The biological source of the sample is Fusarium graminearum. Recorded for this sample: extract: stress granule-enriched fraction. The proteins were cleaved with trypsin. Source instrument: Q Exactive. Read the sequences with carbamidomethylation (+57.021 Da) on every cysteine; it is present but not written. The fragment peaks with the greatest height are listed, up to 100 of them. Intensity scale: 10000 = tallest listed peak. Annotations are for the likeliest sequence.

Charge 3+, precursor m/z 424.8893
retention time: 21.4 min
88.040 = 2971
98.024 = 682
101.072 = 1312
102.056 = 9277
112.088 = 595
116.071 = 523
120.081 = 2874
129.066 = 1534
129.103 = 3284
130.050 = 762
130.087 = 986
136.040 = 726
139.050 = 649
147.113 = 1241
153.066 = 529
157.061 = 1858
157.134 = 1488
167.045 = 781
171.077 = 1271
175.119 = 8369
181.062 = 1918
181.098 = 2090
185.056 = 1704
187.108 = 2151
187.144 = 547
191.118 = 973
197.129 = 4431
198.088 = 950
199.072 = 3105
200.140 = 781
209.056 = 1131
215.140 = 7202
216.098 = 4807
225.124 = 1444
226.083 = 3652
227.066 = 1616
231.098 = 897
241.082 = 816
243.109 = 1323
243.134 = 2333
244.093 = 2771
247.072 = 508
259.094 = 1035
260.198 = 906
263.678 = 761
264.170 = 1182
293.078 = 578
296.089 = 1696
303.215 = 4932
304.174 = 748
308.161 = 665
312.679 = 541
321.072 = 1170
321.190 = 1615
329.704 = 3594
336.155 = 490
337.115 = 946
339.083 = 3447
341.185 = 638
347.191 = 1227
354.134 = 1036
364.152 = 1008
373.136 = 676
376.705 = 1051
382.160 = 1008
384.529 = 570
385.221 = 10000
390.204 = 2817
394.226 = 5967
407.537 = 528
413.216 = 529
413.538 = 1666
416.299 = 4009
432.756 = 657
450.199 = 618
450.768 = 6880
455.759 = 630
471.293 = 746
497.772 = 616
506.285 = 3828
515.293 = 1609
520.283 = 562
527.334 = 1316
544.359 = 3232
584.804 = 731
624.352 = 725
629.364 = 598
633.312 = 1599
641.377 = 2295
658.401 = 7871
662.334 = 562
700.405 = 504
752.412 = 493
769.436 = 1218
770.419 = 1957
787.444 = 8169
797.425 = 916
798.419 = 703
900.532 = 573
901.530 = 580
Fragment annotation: 175.12 (y1+ +R); 303.22 (y2+ +K); 416.30 (y3+ +L); 544.36 (y4+ +Q); 658.40 (y5+ +N); 329.70 (y5++); 787.44 (y6+ +E); 394.23 (y6++); 900.53 (y7+ +I); 450.77 (y7++); 515.29 (y8++ +E); 244.09 (b2+ +NE); 373.14 (b3+ +E); 200.14 (y3-NH3++); 527.33 (y4-NH3+); 264.17 (y4-NH3++); 641.38 (y5-NH3+); 321.19 (y5-NH3++); 769.44 (y6-H2O+); 770.42 (y6-NH3+); 385.22 (y6-H2O++); 506.29 (y8-H2O++); 226.08 (b2-H2O+); 227.07 (b2-NH3+); 216.10 (a2+); 215.14 (int(EI-CO)); 225.12 (int(EI-H2O)); 231.10 (int(EE-CO)); 241.08 (int(EE-H2O)); 243.11 (int(NQ)); 243.13 (int(EI)); 259.09 (int(EE)); 101.07 (imm. Q); 102.06 (imm. E); 112.09 (imm. R-NH3); 901.53 (y7+ 13C)
Rank 1: NEEIENQLKR
Confidence in the match: secure, 99%
Modifications: none
Elemental formula: C52H89N17O20
Precursor mass error: -0.7 ppm
Backbone bonds with an ion: 8 of 9
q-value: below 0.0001
Protein: Uncharacterized protein (FUG_LOCUS407374, A0A2H3HBK8)
Position in protein: 16-25
Protein's organism: Gibberella zeae